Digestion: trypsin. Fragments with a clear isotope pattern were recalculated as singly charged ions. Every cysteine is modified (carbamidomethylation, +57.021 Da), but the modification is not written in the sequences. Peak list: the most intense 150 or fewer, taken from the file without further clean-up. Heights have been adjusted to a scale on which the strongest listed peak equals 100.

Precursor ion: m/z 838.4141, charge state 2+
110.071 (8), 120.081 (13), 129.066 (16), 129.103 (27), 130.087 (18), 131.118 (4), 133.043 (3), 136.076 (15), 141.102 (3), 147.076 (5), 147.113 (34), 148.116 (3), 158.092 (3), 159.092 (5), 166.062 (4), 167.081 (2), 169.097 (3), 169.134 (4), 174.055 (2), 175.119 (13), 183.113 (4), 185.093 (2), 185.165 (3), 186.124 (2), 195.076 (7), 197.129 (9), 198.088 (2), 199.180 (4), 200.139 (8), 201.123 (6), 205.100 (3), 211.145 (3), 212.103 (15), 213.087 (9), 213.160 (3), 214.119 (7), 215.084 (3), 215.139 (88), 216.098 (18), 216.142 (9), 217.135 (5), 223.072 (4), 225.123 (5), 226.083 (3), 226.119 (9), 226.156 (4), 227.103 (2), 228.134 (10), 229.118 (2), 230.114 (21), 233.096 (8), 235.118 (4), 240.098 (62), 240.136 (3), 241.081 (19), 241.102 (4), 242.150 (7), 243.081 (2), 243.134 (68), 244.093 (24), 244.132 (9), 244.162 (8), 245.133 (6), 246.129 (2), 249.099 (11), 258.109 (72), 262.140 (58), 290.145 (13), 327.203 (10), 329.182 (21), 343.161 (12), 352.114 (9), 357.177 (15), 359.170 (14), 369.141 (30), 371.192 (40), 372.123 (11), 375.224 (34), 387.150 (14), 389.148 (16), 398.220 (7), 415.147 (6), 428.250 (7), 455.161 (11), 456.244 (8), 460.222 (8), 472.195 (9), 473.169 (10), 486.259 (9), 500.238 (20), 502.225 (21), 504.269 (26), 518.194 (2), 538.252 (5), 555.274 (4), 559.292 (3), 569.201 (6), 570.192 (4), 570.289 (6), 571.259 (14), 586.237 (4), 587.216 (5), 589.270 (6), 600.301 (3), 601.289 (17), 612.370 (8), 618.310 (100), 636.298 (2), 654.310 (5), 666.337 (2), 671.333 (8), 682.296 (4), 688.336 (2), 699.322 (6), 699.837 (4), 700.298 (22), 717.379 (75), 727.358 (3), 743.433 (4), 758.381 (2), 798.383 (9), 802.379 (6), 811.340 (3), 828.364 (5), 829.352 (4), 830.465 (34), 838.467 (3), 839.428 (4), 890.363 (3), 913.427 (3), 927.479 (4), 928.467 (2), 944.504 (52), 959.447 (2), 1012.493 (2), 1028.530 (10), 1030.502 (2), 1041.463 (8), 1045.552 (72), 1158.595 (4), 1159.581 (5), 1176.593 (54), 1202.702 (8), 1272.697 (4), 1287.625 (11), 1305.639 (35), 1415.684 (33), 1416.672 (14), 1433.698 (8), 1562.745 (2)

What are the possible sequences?
IEQEMTNLVNELDK (0.99)

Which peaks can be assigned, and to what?
  147.113 y1
  262.140 y2
  375.224 y3
  504.269 y4
  618.310 y5
  717.379 y6
  830.465 y7
  944.504 y8
  1045.552 y9
  1176.593 y10
  1305.639 y11
  1433.698 y12
  1562.745 y13
  243.134 b2
  371.192 b3
  500.238 b4
  959.447 b8
  129.103 y1-H2O
  130.087 y1-NH3
  244.132 y2-H2O
  486.259 y4-H2O
  600.301 y5-H2O
  601.289 y5-NH3
  927.479 y8-NH3
  1028.530 y9-NH3
  1287.625 y11-H2O
  1415.684 y12-H2O
  225.123 b2-H2O
  828.364 b7-H2O
  215.139 a2
  185.165 internal-LV-CO
  186.124 internal-VN-CO
  198.088 internal-TN-H2O
  200.139 internal-NL-CO
  201.123 internal-LD-CO
  205.100 internal-MT-CO
  213.160 internal-LV
  214.119 internal-VN
  215.084 internal-MT-H2O
  216.098 internal-TN
  226.083 internal-NE-H2O
  228.134 internal-NL
  229.118 internal-LD
  230.114 internal-EQ-CO
  233.096 internal-MT
  240.098 internal-EQ-H2O
  244.093 internal-NE
  258.109 internal-EQ
  327.203 internal-NLV
  329.182 internal-TNL
  343.161 internal-VNE
  357.177 internal-NEL
  369.141 internal-EQE-H2O
  387.150 internal-EQE
  389.148 internal-QEM
  428.250 internal-TNLV
  456.244 internal-LVNE
  460.222 internal-MTNL
  518.194 internal-EQEM
  148.116 y1 isotope
  216.142 a2 isotope
  241.102 internal-EQ-H2O isotope

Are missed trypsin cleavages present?
It has none.

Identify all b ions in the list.
b2, b3, b4 and b8.

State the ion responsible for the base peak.
Identity of m/z 618.310: y5 - the last 5 residues (NELDK), charge 1+.

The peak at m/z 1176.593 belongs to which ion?
That peak, m/z 1176.593, is y10: the last 10 residues (MTNLVNELDK), charge 1+.